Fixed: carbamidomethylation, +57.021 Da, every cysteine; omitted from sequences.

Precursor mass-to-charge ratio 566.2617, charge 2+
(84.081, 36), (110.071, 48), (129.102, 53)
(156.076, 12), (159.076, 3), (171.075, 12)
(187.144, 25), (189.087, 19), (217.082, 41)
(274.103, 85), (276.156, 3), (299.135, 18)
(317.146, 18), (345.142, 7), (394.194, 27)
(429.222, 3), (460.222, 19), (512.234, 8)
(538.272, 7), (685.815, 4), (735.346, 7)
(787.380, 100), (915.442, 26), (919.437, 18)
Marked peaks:
y2 +EK	276.156
y7	787.380
y7^2	394.194
y9 +GA	915.442
b2 +TD	217.082
b3 +G	274.103
b4 +A	345.142
y1-H2O	129.102
a2	189.087
a4	317.146
int PAEVD	512.234
immonium K-NH3	84.081
Best match: TDGAPAEVDEK
Est. probability: 90%
PTMs: none; Elemental formula: C46H74N12O21; Monoisotopic mass: 1130.5091 Da; Bonds covered: 4 of 10; Protein's organism: Pseudomonas putida; Order not shown by the fragments: T1-D2, P5-D9, E10-K11

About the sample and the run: Material from Pseudomonas putida KT2440 was analysed. Recorded for this sample: strain: PaW85 (KT2440 isogenic); material: whole cells; genotype: truA deletion; medium: M9 glucose + casamino acids; time: mid-log phase. Digestion: trypsin. Instrument used: LTQ Orbitrap XL.